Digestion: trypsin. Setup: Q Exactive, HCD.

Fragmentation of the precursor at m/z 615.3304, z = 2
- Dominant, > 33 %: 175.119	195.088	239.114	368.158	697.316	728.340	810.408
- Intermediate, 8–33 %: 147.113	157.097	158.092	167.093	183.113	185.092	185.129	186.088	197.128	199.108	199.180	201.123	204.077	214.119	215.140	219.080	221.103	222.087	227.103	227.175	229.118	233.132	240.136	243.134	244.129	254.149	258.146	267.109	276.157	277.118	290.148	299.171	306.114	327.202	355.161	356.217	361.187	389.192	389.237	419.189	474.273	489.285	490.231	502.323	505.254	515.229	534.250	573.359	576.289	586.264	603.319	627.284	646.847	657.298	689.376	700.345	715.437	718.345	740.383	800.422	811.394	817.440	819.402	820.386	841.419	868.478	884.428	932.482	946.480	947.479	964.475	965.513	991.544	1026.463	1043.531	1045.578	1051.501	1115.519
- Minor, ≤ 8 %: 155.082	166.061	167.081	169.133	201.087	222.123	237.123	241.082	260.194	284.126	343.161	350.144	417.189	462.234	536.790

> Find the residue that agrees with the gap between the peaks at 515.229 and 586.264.
Difference 71.035, in line with alanine (A) (residue mass 71.037).

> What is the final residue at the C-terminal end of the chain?
K, lysine.

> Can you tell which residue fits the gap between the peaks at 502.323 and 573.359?
Here the gap is 71.036, a match for alanine (A) with its residue mass of 71.037.

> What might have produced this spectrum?
THEFAAAIIEK
Certainty: 0.99

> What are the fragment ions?
147.113 y1
214.119 int AAA
221.103 b2-H2O
239.114 b2
258.146 y2-H2O
276.157 y2
290.148 int FAA
327.202 int AAAI
350.144 b3-H2O
356.217 int IIE
361.187 int FAAA
368.158 b3
389.237 y3
502.323 y4
515.229 b4
573.359 y5
586.264 b5
657.298 b6
700.345 a7
715.437 y7
728.340 b7
841.419 b8
991.544 y9

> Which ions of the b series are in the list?
b2, b3, b4, b5, b6, b7 and b8.